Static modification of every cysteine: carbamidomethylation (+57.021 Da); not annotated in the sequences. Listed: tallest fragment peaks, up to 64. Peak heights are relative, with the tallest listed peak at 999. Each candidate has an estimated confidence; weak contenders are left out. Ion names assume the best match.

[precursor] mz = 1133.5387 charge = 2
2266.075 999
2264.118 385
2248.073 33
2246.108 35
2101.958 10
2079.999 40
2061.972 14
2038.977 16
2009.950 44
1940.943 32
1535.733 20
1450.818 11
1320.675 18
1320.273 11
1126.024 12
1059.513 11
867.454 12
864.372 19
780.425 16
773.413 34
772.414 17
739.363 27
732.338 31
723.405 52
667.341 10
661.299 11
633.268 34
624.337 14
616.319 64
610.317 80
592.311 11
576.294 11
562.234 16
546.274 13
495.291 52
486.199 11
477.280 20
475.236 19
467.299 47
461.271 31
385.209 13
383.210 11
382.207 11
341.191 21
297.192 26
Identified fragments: y4 (461.271), y5 +D (576.294), y6 +Y (739.363), y7 +K (867.454), y18 (2079.999), b5 (486.199), b6 +F (633.268), b7 +V (732.338), y18-H2O (2061.972), b19-H2O (2101.958)
Top hit: ADAPMFVMGVNHEKYDNSLK (confidence 0.90)
Modifications: none
Theoretical neutral mass: 2265.0558 Da
Backbone bonds with an ion: 8 of 19
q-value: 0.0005
Protein: Glyceraldehyde-3-phosphate dehydrogenase (GAPDH, P04406)
Protein's organism: Homo sapiens
Termini: one end was not made by the enzyme

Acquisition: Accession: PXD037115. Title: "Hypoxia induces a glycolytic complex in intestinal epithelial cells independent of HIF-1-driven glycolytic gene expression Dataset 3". Sample: Homo sapiens. Experimental condition: strain: Caco-2; material: cells. Enzyme used for proteolysis: trypsin. The data come from Q Exactive. Note that fragments of known charge are reported as if singly charged.